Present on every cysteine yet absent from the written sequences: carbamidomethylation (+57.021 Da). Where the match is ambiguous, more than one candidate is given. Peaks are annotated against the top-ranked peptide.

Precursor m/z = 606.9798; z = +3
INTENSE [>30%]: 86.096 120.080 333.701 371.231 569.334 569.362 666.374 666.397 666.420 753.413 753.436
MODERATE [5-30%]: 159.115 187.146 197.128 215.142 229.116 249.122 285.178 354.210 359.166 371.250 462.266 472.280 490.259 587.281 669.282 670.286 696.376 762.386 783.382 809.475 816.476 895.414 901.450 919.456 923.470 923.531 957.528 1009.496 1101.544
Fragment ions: [(472.280, "y4"), (569.334, "y5"), (285.178, "y5(2+)"), (666.397, "y6"), (333.701, "y6(2+)"), (753.436, "y7"), (957.528, "y9"), (490.259, "b5"), (919.456, "b10"), (354.210, "y3-NH3"), (359.166, "b4-H2O"), (587.281, "b6-H2O"), (901.450, "b10-H2O"), (187.146, "int. TI-CO"), (197.128, "int. PV"), (215.142, "int. TI"), (86.096, "Imm-L/I"), (120.080, "Imm-F")]
Top candidate: AGFTIDLGSGFSPPTPVR (90%)
Formula: C83H127N21O25
Cleavages seen: 7 of 17
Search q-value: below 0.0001
Taxon: Homo sapiens
Observed mass: 1817.918 Da

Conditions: The sample was prepared from Homo sapiens. Sample details: material: induced pluripotent stem cells; strain: 32R1-P32. Protease used: trypsin. Acquired on TripleTOF 5600.